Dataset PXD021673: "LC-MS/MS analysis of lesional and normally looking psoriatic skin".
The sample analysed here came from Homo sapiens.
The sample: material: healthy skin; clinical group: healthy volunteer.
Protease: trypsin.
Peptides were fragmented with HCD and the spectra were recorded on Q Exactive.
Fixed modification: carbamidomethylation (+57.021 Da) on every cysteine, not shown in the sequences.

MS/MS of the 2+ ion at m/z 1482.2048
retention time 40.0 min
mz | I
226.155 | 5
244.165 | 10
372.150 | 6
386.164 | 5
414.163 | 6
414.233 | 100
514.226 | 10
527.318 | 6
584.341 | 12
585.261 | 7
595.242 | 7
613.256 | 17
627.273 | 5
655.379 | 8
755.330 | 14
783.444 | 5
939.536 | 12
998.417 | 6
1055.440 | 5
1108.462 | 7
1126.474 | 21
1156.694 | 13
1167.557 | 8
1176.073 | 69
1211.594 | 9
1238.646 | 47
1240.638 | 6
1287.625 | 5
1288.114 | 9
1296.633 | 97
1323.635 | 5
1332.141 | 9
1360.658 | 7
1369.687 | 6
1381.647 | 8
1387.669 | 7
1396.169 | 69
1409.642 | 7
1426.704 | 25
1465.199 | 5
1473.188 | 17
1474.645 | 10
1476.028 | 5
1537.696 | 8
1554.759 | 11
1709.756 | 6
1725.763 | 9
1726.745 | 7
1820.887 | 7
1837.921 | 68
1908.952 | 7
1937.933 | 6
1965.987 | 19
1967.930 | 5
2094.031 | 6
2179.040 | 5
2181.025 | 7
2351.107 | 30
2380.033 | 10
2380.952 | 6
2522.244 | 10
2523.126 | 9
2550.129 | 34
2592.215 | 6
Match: GDAGAP[Oxidation]GAP[Oxidation]GSQGAP[Oxidation]GLQGMP[Oxidation]GERGAAGLP[Oxidation]GPK, moderate, 75%
Peaks accounted for: [(244.165, "y2"), (414.233, "y4"), (527.318, "y5"), (584.341, "y6"), (655.379, "y7"), (783.444, "y9"), (939.536, "y10"), (1238.646, "y13"), (1369.687, "y14"), (1426.704, "y15"), (1554.759, "y16"), (1837.921, "y19"), (1908.952, "y20"), (1965.987, "y21"), (2094.031, "y22"), (2351.107, "y25"), (1176.073, "y25²⁺"), (1211.594, "y26²⁺"), (2592.215, "y28"), (1296.633, "y28²⁺"), (1332.141, "y29²⁺"), (1360.658, "y30²⁺"), (1396.169, "y31²⁺"), (372.150, "b5"), (613.256, "b8"), (998.417, "b12"), (1055.440, "b13"), (1126.474, "b14"), (1409.642, "b17"), (1537.696, "b18"), (1725.763, "b20"), (2380.033, "b27"), (2550.129, "b29"), (226.155, "y2-H2O"), (1820.887, "y19-NH3"), (1167.557, "y25-NH3²⁺"), (1287.625, "y28-H2O²⁺"), (1288.114, "y28-NH3²⁺"), (1323.635, "y29-NH3²⁺"), (1387.669, "y31-NH3²⁺"), (595.242, "b8-H2O"), (1108.462, "b14-H2O"), (585.261, "a8"), (1473.188, "prec-H2O²⁺"), (386.164, "internal-P[Oxidation]GSQ"), (514.226, "internal-P[Oxidation]GSQGA")]